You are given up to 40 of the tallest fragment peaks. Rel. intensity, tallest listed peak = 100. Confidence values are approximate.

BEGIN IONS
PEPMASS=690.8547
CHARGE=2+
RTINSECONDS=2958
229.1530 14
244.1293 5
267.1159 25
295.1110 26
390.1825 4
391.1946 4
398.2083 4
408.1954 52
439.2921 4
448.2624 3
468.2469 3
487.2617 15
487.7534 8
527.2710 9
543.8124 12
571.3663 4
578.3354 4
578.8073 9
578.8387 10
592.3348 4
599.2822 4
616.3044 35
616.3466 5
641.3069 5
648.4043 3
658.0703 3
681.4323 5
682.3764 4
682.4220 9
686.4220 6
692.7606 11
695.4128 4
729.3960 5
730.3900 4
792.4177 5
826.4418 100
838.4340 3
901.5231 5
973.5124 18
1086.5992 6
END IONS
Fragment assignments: 391.1946 y3 +SER | 616.3044 y5 +PQ | 729.3960 y6 +I | 826.4418 y7 +P | 973.5124 y8 +F | 487.2617 y8++ | 1086.5992 y9 +L | 295.1110 b2 +MY | 408.1954 b3 +L | 599.2822 y5-NH3 | 390.1825 b3-H2O | 267.1159 a2
Shortlist:
  MYLFPIPQSER: near certain
Intensity explained: 64%
Backbone bonds with an ion: 6 of 10
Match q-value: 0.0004
Observed mass: 1379.695 Da
Order not shown by the fragments: M1-Y2, P7-Q8, S9-R11

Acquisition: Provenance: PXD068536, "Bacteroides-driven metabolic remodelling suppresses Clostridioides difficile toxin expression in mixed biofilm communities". Source species: Phocaeicola dorei CL02T00C15. The sample: strain: CL02T00C15; medium: SAB+ broth. Protein cleavage by trypsin. MS instrument: timsTOF Pro.